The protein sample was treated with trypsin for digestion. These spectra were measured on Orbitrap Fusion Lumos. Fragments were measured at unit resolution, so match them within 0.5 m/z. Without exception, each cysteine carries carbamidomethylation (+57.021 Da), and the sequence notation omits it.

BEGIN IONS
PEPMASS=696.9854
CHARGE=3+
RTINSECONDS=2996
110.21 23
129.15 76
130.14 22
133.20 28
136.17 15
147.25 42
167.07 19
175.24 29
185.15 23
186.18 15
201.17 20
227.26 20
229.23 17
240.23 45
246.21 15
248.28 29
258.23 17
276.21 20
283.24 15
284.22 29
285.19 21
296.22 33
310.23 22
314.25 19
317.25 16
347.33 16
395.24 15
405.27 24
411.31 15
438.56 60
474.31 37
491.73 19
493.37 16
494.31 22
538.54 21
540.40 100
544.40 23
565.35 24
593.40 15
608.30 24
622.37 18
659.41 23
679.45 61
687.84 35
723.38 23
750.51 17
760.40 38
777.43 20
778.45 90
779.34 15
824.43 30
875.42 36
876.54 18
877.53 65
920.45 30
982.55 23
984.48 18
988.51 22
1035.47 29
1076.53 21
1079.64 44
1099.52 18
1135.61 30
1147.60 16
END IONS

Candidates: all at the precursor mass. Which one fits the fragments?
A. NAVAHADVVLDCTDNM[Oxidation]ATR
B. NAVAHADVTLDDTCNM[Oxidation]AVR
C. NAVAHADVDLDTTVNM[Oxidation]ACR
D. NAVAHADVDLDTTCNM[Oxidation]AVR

A; NAVAHADVVLDCTDNM[Oxidation]ATR.

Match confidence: high
Peak identities: y1 at 175.24 | y2 at 276.21 | y3 at 347.33 | y4 at 494.31 | y5 at 608.30 | y6 at 723.38 | y7 at 824.43 | y8 at 984.48 | y9 at 1099.52 | b5 at 493.37 | b7 at 679.45 | b8 at 778.45 | b9 at 877.53 | y2-H2O at 258.23 | b8-H2O at 760.40 | b11-H2O++ at 544.40 | immonium H at 110.21 | b8 iso1 at 779.34